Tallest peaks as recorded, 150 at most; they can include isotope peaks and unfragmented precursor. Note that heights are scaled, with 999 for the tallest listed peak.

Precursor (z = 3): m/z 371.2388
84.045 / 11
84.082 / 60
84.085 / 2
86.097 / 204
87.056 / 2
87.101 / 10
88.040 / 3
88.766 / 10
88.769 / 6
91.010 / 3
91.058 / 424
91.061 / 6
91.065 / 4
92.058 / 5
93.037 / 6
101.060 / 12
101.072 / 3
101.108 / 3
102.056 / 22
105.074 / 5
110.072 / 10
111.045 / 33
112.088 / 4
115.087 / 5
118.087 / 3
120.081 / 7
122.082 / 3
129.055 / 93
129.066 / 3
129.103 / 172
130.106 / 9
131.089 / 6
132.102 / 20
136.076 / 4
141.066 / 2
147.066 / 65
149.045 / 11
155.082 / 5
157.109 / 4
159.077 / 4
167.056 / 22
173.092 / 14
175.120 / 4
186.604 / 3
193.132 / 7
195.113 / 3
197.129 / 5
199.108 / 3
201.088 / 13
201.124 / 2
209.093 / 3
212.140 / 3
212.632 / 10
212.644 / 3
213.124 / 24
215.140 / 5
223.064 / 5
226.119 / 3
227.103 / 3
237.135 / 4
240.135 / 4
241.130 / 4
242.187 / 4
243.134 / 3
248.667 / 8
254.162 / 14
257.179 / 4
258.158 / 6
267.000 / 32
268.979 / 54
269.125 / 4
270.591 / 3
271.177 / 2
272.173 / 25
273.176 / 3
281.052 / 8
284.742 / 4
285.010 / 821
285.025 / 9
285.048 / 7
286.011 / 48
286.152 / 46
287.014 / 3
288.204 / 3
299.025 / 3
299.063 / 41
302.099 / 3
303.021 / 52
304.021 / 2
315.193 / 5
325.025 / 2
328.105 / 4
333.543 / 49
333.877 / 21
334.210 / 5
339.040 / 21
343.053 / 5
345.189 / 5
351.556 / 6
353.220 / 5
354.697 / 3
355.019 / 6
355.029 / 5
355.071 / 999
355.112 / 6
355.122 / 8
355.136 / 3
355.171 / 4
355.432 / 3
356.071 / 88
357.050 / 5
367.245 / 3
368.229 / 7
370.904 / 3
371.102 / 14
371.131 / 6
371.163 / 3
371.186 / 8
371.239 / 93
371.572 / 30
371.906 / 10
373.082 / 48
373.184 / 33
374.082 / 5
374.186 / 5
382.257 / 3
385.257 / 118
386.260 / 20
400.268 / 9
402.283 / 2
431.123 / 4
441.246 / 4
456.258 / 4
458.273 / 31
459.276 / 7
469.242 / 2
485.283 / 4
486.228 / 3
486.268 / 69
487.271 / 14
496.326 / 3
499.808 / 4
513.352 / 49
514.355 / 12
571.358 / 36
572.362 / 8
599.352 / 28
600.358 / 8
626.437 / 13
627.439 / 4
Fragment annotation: 84.045 = immonium E-H2O | 84.082 = immonium K-NH3 | 86.097 = immonium L/I | 87.101 = immonium L/I+i | 101.108 = immonium K | 102.056 = immonium E | 112.088 = immonium R-NH3 | 132.102 = y1 | 193.132 = y3²⁺ | 248.667 = y4-NH3²⁺ | 257.179 = y4²⁺ | 258.158 = a2 | 269.125 = b2-NH3 | 271.177 = y2-NH3 | 286.152 = b2 | 288.204 = y2 | 345.189 = a3 | 355.171 = b3-H2O | 367.245 = y3-H2O | 368.229 = y3-NH3 | 371.239 = p³⁺ | 371.572 = p³⁺+i | 371.906 = p³⁺+2i | 373.184 = b3 | 374.186 = b3+i | 385.257 = y3 | 386.260 = y3+i | 458.273 = a4 | 459.276 = a4+i | 469.242 = b4-NH3 | 486.268 = b4 | 487.271 = b4+i | 496.326 = y4-NH3 | 513.352 = y4 | 514.355 = y4+i | 571.358 = a5 | 572.362 = a5+i | 599.352 = b5 | 600.358 = b5+i | 626.437 = y5 | 627.439 = y5+i
Candidates, best first:
- RESLIKPRL - 99%
Modifications: none; Chemical formula: C49H90N16O13; Matched intensity: 22%; Neutral mass: 1110.695 Da

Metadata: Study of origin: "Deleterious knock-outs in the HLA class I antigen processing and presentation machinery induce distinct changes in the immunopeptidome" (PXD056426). Sample from Homo sapiens. The sample: strain: HAP1; material: cultured cells; extract: HLA class I immunopeptides (W6/32 immunoprecipitation). Enzyme: none (no digestion step). Recorded with HCD fragmentation (instrument: Q Exactive HF).